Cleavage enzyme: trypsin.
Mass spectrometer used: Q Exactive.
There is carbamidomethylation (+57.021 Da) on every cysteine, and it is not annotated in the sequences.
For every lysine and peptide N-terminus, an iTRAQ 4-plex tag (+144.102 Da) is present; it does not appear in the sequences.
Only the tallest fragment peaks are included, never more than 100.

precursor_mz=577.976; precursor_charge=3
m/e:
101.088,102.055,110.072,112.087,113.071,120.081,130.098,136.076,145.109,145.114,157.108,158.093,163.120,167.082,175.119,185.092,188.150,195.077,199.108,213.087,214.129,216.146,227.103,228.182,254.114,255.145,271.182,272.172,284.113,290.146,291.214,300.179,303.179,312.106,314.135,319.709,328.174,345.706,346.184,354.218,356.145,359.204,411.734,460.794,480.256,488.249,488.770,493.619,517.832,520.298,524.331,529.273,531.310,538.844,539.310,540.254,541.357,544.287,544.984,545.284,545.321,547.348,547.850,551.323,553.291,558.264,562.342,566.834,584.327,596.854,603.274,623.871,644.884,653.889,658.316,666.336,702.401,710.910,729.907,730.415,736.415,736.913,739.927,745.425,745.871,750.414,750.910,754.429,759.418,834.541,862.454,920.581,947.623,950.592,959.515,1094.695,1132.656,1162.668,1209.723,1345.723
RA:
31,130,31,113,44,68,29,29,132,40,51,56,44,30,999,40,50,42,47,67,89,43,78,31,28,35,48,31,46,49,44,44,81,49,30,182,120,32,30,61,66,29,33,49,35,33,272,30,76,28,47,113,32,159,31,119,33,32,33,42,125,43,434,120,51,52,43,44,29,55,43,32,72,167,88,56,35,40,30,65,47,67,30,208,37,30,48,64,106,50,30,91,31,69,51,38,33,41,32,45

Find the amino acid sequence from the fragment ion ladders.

The precursor at m/z 577.976, charge 3+, has a neutral mass of 1730.906 Da.

y ladder from the C-terminus, baseline water + proton = 19.018:
y1 175.119: +156.101 = R
y2 290.146: +115.027 = D
y3 562.342: +272.196 = K(+144.10)
y4 834.541: +272.199 = K(+144.10)
y5 947.623: +113.082 = L/I
y6 1094.695: +147.072 = F
y7 1209.723: +115.028 = D
Gap from the last y ion to MH+: 522.19 = an open gap

Result: <522.19>DFLKKDR, incomplete where a mass is shown. Read L as L or I.

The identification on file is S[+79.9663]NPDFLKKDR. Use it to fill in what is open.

522.19 = [+144.1021]-S[+79.9663]NP (calculated 522.196)
Calculated mass 1730.908 Da; observed 1730.906 Da.

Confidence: very strong
Ion assignments: [(112.09, "imm R-NH3"), (120.08, "imm F"), (145.11, "tag ion"), (157.11, "y1-H2O"), (158.09, "y1-NH3"), (175.12, "y1"), (284.11, "a1"), (290.15, "y2"), (312.11, "b1"), (328.17, "b2-H3PO4"), (538.84, "y6-H2O^2"), (540.25, "b4-H3PO4"), (545.32, "prec-H3PO4^3"), (547.85, "y6^2"), (562.34, "y3"), (596.85, "y7-NH3^2"), (644.88, "y8-H2O^2"), (653.89, "y8^2"), (702.40, "y9-NH3^2"), (710.91, "y9^2"), (730.42, "b9-H3PO4^2"), (834.54, "y4"), (947.62, "y5"), (1094.70, "y6"), (1209.72, "y7")]